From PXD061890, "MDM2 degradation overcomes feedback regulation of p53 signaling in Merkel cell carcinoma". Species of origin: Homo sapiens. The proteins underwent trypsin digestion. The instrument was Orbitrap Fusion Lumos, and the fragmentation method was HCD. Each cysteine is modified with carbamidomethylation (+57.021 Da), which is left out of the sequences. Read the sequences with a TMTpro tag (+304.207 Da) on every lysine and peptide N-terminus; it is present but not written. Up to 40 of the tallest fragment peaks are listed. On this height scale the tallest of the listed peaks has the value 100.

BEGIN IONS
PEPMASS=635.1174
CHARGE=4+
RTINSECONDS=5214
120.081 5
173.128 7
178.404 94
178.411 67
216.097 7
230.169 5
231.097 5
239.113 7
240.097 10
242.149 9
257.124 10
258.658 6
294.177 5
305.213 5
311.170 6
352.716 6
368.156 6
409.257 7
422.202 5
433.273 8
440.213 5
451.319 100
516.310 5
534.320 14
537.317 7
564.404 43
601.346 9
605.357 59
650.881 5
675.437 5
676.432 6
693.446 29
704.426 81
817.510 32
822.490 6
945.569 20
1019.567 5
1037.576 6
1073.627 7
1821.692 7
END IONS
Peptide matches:
1. QTAVLQQQVTVNTEELK, 99%
Chemical formula: C98[13C]14H191N25[15N]4O36; Theoretical neutral mass: 2536.4358 Da; Precursor mass error: +1.9 ppm; Share of listed intensity explained: 63%; Backbone bonds with an ion: 12 of 16; Protein: Keratin, type I cytoskeletal 20 (KRT20, P35900); Location: 264-280; Precursor neutral mass: 2536.440 Da; Order not fixed by the main ion series: Q8-V11, N12-T13
Fragment annotation:
- internal-NT, 216.097
- internal-TE, 231.097
- internal-LQ, 242.149
- internal-QQ, 257.124
- cleaved tag, 305.213
- b1, 433.273
- y1, 451.319
- b2-18, 516.310
- b2, 534.320
- y2, 564.404
- b3, 605.357
- y3-18, 675.437
- a4, 676.432
- y3, 693.446
- b4, 704.426
- b5, 817.510
- y4, 822.490
- b6, 945.569
- y6-18, 1019.567
- y6, 1037.576
- b7, 1073.627